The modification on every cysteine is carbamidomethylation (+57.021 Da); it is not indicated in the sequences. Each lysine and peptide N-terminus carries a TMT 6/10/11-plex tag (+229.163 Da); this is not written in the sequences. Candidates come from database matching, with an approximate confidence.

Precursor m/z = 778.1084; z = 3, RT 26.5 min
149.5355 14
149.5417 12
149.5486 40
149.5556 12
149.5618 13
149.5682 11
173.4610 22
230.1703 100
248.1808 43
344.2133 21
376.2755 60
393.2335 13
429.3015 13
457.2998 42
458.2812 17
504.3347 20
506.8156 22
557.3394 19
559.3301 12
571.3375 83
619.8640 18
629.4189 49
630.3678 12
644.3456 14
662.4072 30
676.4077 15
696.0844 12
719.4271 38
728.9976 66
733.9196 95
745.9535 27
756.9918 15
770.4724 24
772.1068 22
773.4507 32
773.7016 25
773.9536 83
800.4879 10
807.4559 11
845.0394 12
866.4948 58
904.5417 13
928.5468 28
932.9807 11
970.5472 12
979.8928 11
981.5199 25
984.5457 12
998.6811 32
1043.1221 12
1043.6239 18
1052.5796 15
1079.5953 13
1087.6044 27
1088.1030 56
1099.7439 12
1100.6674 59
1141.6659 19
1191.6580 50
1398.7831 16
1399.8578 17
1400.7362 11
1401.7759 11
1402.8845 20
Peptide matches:
* YYKVEPLDFGGTQK	99%
Monoisotopic mass: 2331.3083 Da
Error: -2.1 ppm
From protein: Beta-hexosaminidase subunit beta (HEXB, P07686)
Protein positions: 463-476
Marked peaks:
230.1703  whole tag
376.2755  y1
393.2335  b1
504.3347  y2
506.8156  b4²⁺
571.3375  b5²⁺
619.8640  b6²⁺
662.4072  y4
676.4077  b7²⁺
719.4271  y5
733.9196  b8²⁺
772.1068  prec-H2O³⁺
807.4559  b9²⁺
866.4948  y6
970.5472  y13²⁺
981.5199  y7
1141.6659  b5
1191.6580  y9

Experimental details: The material is from Homo sapiens. Conditions of this sample: material: sperm from semen; clinical group: normal. Digestion of the proteins employed trypsin. The peptide ions were fragmented by HCD; the mass spectrometer was Orbitrap Fusion.